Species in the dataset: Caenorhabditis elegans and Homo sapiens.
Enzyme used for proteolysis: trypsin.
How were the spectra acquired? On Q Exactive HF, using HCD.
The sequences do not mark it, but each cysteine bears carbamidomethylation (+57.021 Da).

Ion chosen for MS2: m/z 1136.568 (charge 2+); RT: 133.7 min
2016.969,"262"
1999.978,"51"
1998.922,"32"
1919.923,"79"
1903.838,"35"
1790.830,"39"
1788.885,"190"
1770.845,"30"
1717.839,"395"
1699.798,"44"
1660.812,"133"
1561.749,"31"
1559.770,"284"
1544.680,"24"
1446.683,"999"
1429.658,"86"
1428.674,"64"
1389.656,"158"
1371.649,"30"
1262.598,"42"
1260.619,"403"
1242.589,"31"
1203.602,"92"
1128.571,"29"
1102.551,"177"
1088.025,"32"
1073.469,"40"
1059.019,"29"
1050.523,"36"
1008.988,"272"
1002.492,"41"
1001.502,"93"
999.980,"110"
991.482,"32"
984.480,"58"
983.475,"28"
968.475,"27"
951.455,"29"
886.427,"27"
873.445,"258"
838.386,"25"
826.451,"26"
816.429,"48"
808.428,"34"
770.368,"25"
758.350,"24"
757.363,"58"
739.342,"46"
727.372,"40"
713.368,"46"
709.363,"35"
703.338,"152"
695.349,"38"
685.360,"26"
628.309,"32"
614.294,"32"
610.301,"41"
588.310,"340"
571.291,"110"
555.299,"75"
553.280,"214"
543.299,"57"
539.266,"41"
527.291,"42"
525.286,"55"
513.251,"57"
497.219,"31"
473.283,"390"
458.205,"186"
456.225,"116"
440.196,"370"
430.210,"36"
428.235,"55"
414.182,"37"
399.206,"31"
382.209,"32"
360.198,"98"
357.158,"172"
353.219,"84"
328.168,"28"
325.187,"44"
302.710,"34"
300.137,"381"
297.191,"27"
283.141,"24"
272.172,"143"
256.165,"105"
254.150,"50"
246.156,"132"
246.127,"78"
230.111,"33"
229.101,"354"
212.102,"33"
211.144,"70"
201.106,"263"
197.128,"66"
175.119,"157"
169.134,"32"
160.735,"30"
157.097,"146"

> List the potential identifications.
GVVPMAGTIGEGTTQGLDDLNAR [confident, 99%]

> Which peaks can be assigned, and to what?
y1 = 175.12 | y2 = 246.16 | y3 = 360.20 | y4 = 473.28 | y5 = 588.31 | y6 = 703.34 | y7 = 816.43 | y8 = 873.45 | y9 = 1001.50 | y10 = 1102.55 | y11 = 1203.60 | y12 = 1260.62 | y13 = 1389.66 | y14 = 1446.68 | y15 = 1559.77 | y16 = 1660.81 | y17 = 1717.84 | y18 = 1788.89 | y19 = 1919.92 | y20 = 2016.97 | y20++ = 1008.99 | b2 = 157.10 | b3 = 256.17 | b4 = 353.22 | b6 = 555.30 | b8 = 713.37 | b9 = 826.45 | y9-NH3 = 984.48 | y13-H2O = 1371.65 | y14-H2O = 1428.67 | y14-NH3 = 1429.66 | y18-NH3++ = 886.43 | y19-H2O++ = 951.46 | y20-H2O++ = 999.98 | b8-H2O = 695.35 | VP-CO internal = 169.13 | VP internal = 197.13 | PM-CO internal = 201.11 | PM internal = 229.10 | PMA internal = 300.14 | VPM internal = 328.17 | PMAG internal = 357.16 | VPMA internal = 399.21 | PMAGT internal = 458.21 | PMAGTI internal = 571.29

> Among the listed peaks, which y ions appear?
y1, y2, y3, y4, y5, y6, y7, y8, y9, y10, y11, y12, y13, y14, y15, y16, y17, y18, y19 and y20.